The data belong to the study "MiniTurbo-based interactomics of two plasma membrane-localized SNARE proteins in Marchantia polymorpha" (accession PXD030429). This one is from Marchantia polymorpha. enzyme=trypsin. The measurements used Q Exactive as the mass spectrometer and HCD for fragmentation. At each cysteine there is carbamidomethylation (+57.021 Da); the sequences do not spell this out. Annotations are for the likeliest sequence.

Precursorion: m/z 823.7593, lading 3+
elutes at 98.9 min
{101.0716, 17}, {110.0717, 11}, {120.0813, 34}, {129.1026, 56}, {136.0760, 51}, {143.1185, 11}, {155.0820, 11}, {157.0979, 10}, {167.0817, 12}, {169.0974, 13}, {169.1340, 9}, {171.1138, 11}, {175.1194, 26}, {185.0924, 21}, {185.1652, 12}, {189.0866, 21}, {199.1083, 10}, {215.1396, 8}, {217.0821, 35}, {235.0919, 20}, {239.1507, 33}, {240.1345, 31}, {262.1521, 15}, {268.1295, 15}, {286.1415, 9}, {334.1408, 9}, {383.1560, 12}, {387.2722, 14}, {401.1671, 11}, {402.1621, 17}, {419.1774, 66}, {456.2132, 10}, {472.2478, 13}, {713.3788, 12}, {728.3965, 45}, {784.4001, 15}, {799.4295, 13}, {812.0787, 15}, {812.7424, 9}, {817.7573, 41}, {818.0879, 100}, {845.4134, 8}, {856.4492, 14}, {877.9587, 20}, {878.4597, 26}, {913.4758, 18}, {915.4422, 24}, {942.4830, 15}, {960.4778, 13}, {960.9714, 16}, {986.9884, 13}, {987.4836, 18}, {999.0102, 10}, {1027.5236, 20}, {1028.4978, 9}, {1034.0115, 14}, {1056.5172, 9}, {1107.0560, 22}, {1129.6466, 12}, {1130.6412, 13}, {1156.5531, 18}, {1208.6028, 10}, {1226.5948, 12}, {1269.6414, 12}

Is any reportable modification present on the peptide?
None.

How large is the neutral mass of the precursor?
Taking the proton mass 1.00728 off the m/z and then multiplying by 3 gives 2468.256 Da.

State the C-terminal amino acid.
R (arginine).

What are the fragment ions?
y1 +R at 175.1194, y3 +VL at 387.2722, y6 +PED at 728.3965, y7 +A at 799.4295, y8 +G at 856.4492, y9 +G at 913.4758, y10 +N at 1027.5236, y11 +E at 1156.5531, y12 +L at 1269.6414, y17^2 at 877.9587, y18^2 +E at 942.4830, y19^2 +L at 999.0102, y20^2 +D at 1056.5172, y21^2 +T at 1107.0560, b2-18 at 239.1507, b2-17 at 240.1345, b4-17 at 456.2132, b13-17^2 at 713.3788, a1 at 101.0716, precursor-18^3 at 817.7573, precursor-17^3 at 818.0879, int. AP at 169.0974, int. TD-28 at 189.0866, int. TD at 217.0821, y17^2+i at 878.4597

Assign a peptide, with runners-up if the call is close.
QKTDLEGTAQKLENGGAPEDVLR
Reliability: 99%

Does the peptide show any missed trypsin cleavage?
Yes; the enzyme missed 2, after K2 and K11.

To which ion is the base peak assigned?
The peak at m/z 818.0879 comes from precursor-17^3, that is, the whole peptide after loss of ammonia.

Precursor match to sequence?
The mass error is +2.2 ppm, as the calculated m/z is 823.7575.

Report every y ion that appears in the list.
y1, y3, y6, y7, y8, y9, y10, y11, y12, y17, y18, y19, y20 and y21.